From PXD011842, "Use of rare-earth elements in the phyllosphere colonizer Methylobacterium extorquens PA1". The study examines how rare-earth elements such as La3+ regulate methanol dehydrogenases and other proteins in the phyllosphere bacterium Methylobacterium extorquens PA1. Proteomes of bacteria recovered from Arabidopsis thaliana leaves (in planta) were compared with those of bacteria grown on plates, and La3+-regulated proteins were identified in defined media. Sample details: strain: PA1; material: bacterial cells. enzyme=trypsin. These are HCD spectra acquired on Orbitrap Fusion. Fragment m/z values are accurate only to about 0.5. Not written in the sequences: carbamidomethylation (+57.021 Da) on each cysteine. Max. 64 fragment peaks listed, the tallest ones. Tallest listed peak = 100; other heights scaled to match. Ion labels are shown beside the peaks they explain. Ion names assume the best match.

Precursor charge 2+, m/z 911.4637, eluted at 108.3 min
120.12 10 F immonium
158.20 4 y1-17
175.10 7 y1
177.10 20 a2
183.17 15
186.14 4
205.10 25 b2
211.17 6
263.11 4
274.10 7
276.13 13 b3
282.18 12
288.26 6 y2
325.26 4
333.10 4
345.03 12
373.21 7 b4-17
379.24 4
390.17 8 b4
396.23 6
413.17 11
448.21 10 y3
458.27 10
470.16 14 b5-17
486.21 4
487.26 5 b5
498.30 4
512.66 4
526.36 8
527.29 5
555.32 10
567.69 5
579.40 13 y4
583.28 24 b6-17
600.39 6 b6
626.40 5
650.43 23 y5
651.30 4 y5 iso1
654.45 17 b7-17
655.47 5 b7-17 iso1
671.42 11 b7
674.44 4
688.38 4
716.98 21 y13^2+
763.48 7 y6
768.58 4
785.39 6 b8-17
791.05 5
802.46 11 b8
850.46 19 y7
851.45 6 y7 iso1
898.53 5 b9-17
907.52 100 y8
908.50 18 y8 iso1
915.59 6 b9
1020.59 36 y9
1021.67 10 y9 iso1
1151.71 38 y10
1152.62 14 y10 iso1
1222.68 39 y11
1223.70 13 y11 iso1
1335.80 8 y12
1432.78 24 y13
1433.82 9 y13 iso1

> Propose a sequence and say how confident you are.
GFANPIAMIGSLAMCLR (0.99)